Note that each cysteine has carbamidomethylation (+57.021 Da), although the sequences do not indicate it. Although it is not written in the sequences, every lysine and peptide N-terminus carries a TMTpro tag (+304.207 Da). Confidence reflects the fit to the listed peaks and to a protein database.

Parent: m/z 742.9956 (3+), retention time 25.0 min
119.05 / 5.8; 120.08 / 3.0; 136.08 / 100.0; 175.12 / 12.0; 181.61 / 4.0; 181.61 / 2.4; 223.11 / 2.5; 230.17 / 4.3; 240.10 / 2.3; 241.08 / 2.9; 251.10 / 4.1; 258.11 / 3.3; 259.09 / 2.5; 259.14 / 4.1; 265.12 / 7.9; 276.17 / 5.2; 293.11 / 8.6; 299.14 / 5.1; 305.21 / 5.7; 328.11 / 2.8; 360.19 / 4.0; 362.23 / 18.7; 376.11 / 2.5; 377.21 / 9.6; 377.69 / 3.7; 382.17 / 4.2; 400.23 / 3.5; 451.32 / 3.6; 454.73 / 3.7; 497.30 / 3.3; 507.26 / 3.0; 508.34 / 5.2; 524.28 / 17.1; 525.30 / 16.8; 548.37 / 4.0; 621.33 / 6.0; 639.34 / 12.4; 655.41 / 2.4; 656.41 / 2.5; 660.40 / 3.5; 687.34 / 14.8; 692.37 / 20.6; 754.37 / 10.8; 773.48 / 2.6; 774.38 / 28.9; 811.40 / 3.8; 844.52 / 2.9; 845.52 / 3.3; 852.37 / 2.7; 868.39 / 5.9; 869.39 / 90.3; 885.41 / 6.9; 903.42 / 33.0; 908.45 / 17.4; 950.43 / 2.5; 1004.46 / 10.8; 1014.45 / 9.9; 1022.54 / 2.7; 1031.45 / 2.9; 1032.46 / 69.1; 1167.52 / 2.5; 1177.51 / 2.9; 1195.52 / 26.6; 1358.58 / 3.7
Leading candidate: GYNDDYYEESYFTTR - confident, 99%
Share of listed intensity explained: 81% | From protein: Emerin (EMD, P50402) | Residues: 89-103 | Protein's organism: Homo sapiens
Fragment matches:
| m/z | ion |
|---|---|
| 175.12 | y1 |
| 276.17 | y2 |
| 377.21 | y3 |
| 524.28 | y4 |
| 687.34 | y5 |
| 774.38 | y6 |
| 903.42 | y7 |
| 1358.58 | y10 |
| 362.23 | b1 |
| 525.30 | b2 |
| 639.34 | b3 |
| 754.37 | b4 |
| 869.39 | b5 |
| 1032.46 | b6 |
| 1195.52 | b7 |
| 259.14 | y2-NH3 |
| 360.19 | y3-NH3 |
| 507.26 | y4-NH3 |
| 885.41 | y7-H2O |
| 621.33 | b3-H2O |
| 852.37 | b5-NH3 |
| 1014.45 | b6-H2O |
| 1177.51 | b7-H2O |
| 497.30 | a2 |
| 1004.46 | a6 |
| 1167.52 | a7 |
| 223.11 | internal SY-CO |
| 241.08 | internal EE-H2O |
| 251.10 | internal SY |
| 259.09 | internal EE |
| 265.12 | internal YE-CO |
| 293.11 | internal YE |
| 120.08 | Imm-F |
| 136.08 | Imm-Y |
| 305.21 | cleaved tag |

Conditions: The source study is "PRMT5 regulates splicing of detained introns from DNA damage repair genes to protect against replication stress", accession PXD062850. The sample originates from Homo sapiens. The study asks why Merkel cell carcinoma cells are sensitive to PRMT5 inhibition. Cells were treated with a PRMT5 inhibitor for 4, 8 or 12 days and profiled by multiplexed TMT proteomics, alongside CRISPR screening and transcriptome analysis of detained intron splicing. Conditions of this sample: material: Merkel cell carcinoma cells. For digestion, trypsin was used. Instrument: Orbitrap Eclipse; fragmentation: HCD.